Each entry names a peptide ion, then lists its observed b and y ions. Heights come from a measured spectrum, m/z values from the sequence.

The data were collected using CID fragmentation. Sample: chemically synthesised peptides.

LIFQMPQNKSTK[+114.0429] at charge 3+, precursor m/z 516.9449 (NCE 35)
227.175; 14 = b2 | 261.156; 5 = y1 | 362.203; 2 = y2 | 374.244; 2 = b3
449.235; 3 = y3 | 458.746; 12 = y7 2+ | 502.302; 13 = b4 | 524.266; 3 = y8 2+
550.800; 2 = b9 2+ | 577.330; 2 = y4 | 588.296; 6 = y9 2+ | 594.316; 2 = b10 2+
633.343; 12 = b5 | 644.840; 6 = b11 2+ | 661.830; 100 = y10 2+ | 691.373; 3 = y5
718.372; 14 = y11 2+ | 916.485; 4 = y7 | 1047.525; 1 = y8

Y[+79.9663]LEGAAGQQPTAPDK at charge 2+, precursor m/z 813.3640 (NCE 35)
262.140; 3 = y2 | 357.121; 19 = b2 | 359.193; 72 = y3 | 430.230; 14 = y4
442.727; 1 = y8 2+ | 486.164; 4 = b3 | 506.757; 1 = y10 2+ | 531.277; 3 = y5
543.185; 4 = b4 | 570.786; 2 = y12 2+ | 614.222; 28 = b5 | 628.330; 94 = y6
635.307; 31 = y13 2+ | 685.259; 39 = b6 | 691.849; 3 = y14 2+ | 742.281; 7 = b7
756.389; 33 = y7 | 870.339; 28 = b8 | 884.447; 8 = y8 | 941.469; 80 = y9
998.398; 72 = b9 | 1012.506; 67 = y10 | 1083.543; 12 = y11 | 1095.451; 2 = b10
1140.564; 49 = y12 | 1196.498; 12 = b11 | 1267.535; 100 = b12 | 1269.607; 6 = y13
1364.588; 1 = b13 | 1479.615; 6 = b14

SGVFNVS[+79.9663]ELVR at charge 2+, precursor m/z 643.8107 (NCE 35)
244.129; 42 = b3 | 274.187; 25 = y2 | 342.160; 8 = y5 2+ | 387.271; 16 = y3
391.198; 22 = b4 | 391.694; 5 = y6 2+ | 448.716; 3 = y7 2+ | 505.241; 31 = b5
516.314; 27 = y4 | 522.250; 100 = y8 2+ | 571.784; 45 = y9 2+ | 600.295; 69 = y10 2+
604.309; 77 = b6 | 683.312; 98 = y5 | 771.307; 19 = b7 | 782.381; 33 = y6
896.424; 67 = y7 | 900.350; 20 = b8 | 1013.434; 16 = b9 | 1043.492; 89 = y8
1112.502; 22 = b10 | 1142.561; 2 = y9 | 1199.582; 6 = y10

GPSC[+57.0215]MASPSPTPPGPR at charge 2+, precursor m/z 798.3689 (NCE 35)
402.144; 1 = b4 | 426.246; 3 = y4 | 523.299; 36 = y5 | 533.185; 3 = b5
604.222; 9 = b6 | 624.346; 1 = y6 | 677.816; 4 = y13 2+ | 691.254; 19 = b7
721.399; 16 = y7 | 769.858; 12 = y15 2+ | 788.307; 5 = b8 | 808.431; 5 = y8
875.339; 6 = b9 | 905.484; 100 = y9 | 992.516; 44 = y10 | 1063.553; 23 = y11
1073.439; 22 = b11 | 1194.594; 7 = y12 | 1441.656; 1 = y14

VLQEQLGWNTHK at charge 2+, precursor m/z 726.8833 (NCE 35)
213.160; 2 = b2 | 284.172; 4 = y2 | 341.218; 10 = b3 | 371.685; 4 = y6 2+
385.219; 9 = y3 | 428.227; 1 = y7 2+ | 470.261; 9 = b4 | 492.257; 1 = y8 2+
499.262; 32 = y4 | 556.778; 5 = y9 2+ | 598.320; 16 = b5 | 620.807; 39 = y10 2+
653.831; 5 = b11 2+ | 677.349; 32 = y11 2+ | 685.342; 26 = y5 | 711.404; 35 = b6
742.363; 100 = y6 | 768.425; 8 = b7 | 855.447; 48 = y7 | 954.504; 13 = b8
983.506; 27 = y8 | 1068.547; 6 = b9 | 1112.548; 45 = y9 | 1169.595; 6 = b10
1240.607; 14 = y10 | 1306.654; 13 = b11

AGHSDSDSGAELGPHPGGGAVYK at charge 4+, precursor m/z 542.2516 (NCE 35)
335.625; 2 = b7 2+ | 347.182; 2 = y11 3+ | 374.703; 3 = y8 2+ | 379.141; 7 = b8 2+
384.877; 3 = y12 3+ | 407.652; 7 = b9 2+ | 443.170; 34 = b10 2+ | 451.570; 11 = y14 3+
468.184; 2 = b5 | 470.577; 8 = y15 3+ | 491.759; 35 = y10 2+ | 499.588; 21 = y16 3+
505.887; 1 = b16 3+ | 507.692; 65 = b11 2+ | 520.270; 100 = y11 2+ | 524.894; 1 = b17 3+
555.216; 21 = b6 | 564.234; 31 = b12 2+ | 576.812; 77 = y12 2+ | 592.744; 33 = b13 2+
594.325; 1 = y6 | 641.271; 86 = b14 2+ | 670.243; 7 = b7 | 676.852; 18 = y14 2+
705.362; 22 = y15 2+ | 709.800; 1 = b15 2+ | 748.399; 7 = y8 | 757.275; 7 = b8
758.327; 2 = b16 2+ | 814.296; 7 = b9 | 815.348; 4 = b18 2+ | 885.333; 6 = b10
1014.376; 7 = b11

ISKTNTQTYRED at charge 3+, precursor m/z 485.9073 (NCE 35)
201.123; 7 = b2 | 215.637; 2 = b4 2+ | 291.630; 2 = y4 2+ | 323.182; 5 = b6 2+
342.153; 4 = y5 2+ | 387.211; 19 = b7 2+ | 406.183; 6 = y6 2+ | 419.188; 9 = y3
430.266; 5 = b4 | 437.735; 7 = b8 2+ | 456.707; 6 = y7 2+ | 519.267; 3 = b9 2+
544.309; 2 = b5 | 564.252; 2 = y9 2+ | 582.252; 22 = y4 | 597.317; 5 = b10 2+
628.299; 49 = y10 2+ | 645.357; 4 = b6 | 661.839; 7 = b11 2+ | 671.815; 100 = y11 2+
683.299; 44 = y5 | 773.415; 3 = b7 | 811.358; 3 = y6

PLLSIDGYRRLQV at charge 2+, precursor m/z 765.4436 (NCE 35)
324.228; 7 = b3 | 411.260; 5 = b4 | 446.262; 57 = y7 2+ | 503.775; 2 = y8 2+
508.282; 6 = b9 2+ | 515.330; 7 = y4 | 524.344; 2 = b5 | 560.317; 3 = y9 2+
586.333; 13 = b10 2+ | 603.833; 3 = y10 2+ | 639.371; 44 = b6 | 642.875; 10 = b11 2+
660.375; 8 = y11 2+ | 671.431; 3 = y5 | 706.904; 50 = b12 2+ | 716.917; 100 = y12 2+
891.516; 98 = y7 | 1006.543; 2 = y8 | 1015.557; 5 = b9

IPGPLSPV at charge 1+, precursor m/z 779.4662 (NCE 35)
268.166; 4 = b3 | 302.171; 15 = y3 | 365.218; 81 = b4 | 478.302; 44 = b5
512.308; 35 = y5 | 565.334; 100 = b6 | 569.329; 56 = y6 | 662.387; 15 = b7
666.382; 93 = y7

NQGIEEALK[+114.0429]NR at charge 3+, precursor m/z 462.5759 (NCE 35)
175.119; 2 = y1 | 243.109; 22 = b2 | 266.154; 8 = y3 2+ | 289.162; 19 = y2
300.130; 3 = b3 | 322.696; 13 = y4 2+ | 358.214; 13 = y5 2+ | 413.214; 14 = b4
422.735; 6 = y6 2+ | 487.257; 16 = y7 2+ | 531.300; 27 = y3 | 542.257; 4 = b5
543.799; 9 = y8 2+ | 549.283; 3 = b9 2+ | 572.309; 100 = y9 2+ | 606.304; 1 = b10 2+
636.339; 8 = y10 2+ | 644.384; 11 = y4 | 671.299; 7 = b6 | 715.421; 3 = y5
742.337; 9 = b7 | 844.464; 2 = y6 | 855.421; 4 = b8

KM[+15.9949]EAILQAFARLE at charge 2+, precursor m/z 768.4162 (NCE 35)
276.138; 5 = b2 | 417.246; 20 = y3 | 476.217; 5 = b4 | 488.283; 25 = y4
589.301; 25 = b5 | 630.851; 20 = y11 2+ | 635.351; 40 = y5 | 638.348; 70 = b11 2+
694.890; 95 = b12 2+ | 702.385; 30 = b6 | 704.369; 20 = y12 2+ | 706.388; 50 = y6
830.444; 10 = b7 | 834.447; 65 = y7 | 901.481; 15 = b8 | 947.531; 100 = y8
1048.550; 10 = b9 | 1060.615; 35 = y9 | 1119.587; 10 = b10 | 1131.652; 35 = y10
1260.695; 40 = y11 | 1407.730; 25 = y12

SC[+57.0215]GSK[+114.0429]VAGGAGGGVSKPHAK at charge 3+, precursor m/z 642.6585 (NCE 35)
218.150; 3 = y2 | 248.070; 7 = b2 | 305.091; 3 = b3 | 334.198; 2 = y6 2+
383.732; 2 = y7 2+ | 392.123; 2 = b4 | 412.243; 4 = y8 2+ | 431.198; 1 = b8 2+
440.754; 5 = y9 2+ | 452.262; 15 = y4 | 469.264; 12 = y10 2+ | 495.227; 3 = b10 2+
504.783; 3 = y11 2+ | 533.294; 5 = y12 2+ | 552.249; 1 = b12 2+ | 561.804; 33 = y13 2+
580.357; 14 = y5 | 580.759; 2 = b13 2+ | 597.323; 59 = y14 2+ | 630.294; 21 = b14 2+
634.261; 10 = b5 | 646.857; 4 = y15 2+ | 667.389; 28 = y6 | 673.810; 5 = b15 2+
733.330; 16 = b6 | 737.857; 6 = b16 2+ | 766.457; 4 = y7 | 767.926; 31 = y16 2+
786.383; 5 = b17 2+ | 804.367; 13 = b7 | 811.442; 17 = y17 2+ | 823.478; 11 = y8
839.953; 100 = y18 2+ | 854.913; 2 = b18 2+ | 861.388; 3 = b8 | 880.500; 5 = y9
890.431; 15 = b19 2+ | 918.410; 3 = b9 | 919.968; 1 = y19 2+ | 937.521; 8 = y10
989.447; 3 = b10 | 1046.468; 2 = b11 | 1065.580; 1 = y12 | 1122.601; 1 = y13
1259.580; 1 = b14 | 1346.612; 1 = b15